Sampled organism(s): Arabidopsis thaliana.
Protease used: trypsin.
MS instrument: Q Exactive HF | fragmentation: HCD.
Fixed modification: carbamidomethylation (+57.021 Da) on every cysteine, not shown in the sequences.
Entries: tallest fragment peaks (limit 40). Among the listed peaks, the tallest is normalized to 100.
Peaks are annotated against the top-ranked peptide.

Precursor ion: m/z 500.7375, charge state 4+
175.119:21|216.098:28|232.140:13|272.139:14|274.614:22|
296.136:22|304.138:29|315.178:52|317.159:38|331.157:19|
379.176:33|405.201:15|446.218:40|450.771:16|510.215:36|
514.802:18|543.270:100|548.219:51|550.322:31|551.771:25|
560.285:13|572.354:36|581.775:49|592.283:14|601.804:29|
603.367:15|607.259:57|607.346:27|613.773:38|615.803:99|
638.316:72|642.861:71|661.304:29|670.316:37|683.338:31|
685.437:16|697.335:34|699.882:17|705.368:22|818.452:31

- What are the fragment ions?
  175.119 y1+, 232.140 y2+, 379.176 y3+, 510.215 y4+, 304.138 y5++, 613.773 y10++, 670.316 y11++, 296.136 b3+, 548.219 b5+, 274.614 b5++, 661.304 b6+, 331.157 b6++, 551.771 b10++, 615.803 b11++, 697.335 b12++, 315.178 y3-CH4SO+, 446.218 y4-CH4SO+, 543.270 y5-CH4SO+, 272.139 y5-CH4SO++, 581.775 y10-CH4SO++, 638.316 y11-CH4SO++

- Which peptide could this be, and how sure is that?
  GTHHDIIGRDQYPMM(ox)GR - 0.90; GTHHDIIGRDQYPM(ox)MGR - 0.05

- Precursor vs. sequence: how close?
  The m/z calculates to 500.7361, so the error is +2.8 ppm.

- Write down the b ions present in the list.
  b3, b5, b6, b10, b11 and b12.